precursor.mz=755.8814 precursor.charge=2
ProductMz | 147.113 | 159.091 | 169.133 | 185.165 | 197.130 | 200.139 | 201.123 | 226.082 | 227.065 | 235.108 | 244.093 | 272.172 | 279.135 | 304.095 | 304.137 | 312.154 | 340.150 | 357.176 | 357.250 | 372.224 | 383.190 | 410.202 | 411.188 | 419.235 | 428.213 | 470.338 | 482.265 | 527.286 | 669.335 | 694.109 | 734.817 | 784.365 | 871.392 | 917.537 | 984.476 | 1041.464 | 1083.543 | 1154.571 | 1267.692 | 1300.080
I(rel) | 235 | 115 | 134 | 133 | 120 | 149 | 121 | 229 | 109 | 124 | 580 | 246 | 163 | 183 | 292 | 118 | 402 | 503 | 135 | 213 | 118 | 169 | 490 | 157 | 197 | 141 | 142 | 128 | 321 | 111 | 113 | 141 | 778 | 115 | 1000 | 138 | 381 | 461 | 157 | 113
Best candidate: QDIAVISDSYFPR
Posterior probability: 99%
Mods: none; Calculated mass: 1509.7464 Da; Precursor error: +1.2 ppm; Taxon: Bos taurus; Observed mass: 1509.748 Da; Residues the ladder does not order: Q1-D2, S9-Y10, P12-R13
Peak identities: 201.123 int(IS); 226.082 b2-H2O; 227.065 b2-NH3; 244.093 b2; 272.172 y2; 340.150 b3-NH3; 357.176 b3; 410.202 b4-H2O; 411.188 b4-NH3; 419.235 y3; 428.213 b4; 527.286 b5; 669.335 y5; 784.365 y6; 871.392 y7; 984.476 y8; 1083.543 y9; 1154.571 y10

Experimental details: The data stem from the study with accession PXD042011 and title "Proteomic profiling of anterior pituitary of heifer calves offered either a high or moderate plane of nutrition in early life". The origin of the sample is Bos taurus. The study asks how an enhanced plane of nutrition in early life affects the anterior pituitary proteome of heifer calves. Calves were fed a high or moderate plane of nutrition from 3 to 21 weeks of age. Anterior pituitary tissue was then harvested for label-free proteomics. Sample details: material: anterior pituitary; time: 21 weeks of age. Proteolysis: trypsin. The peptide ions were fragmented by HCD; the mass spectrometer was Q Exactive HF.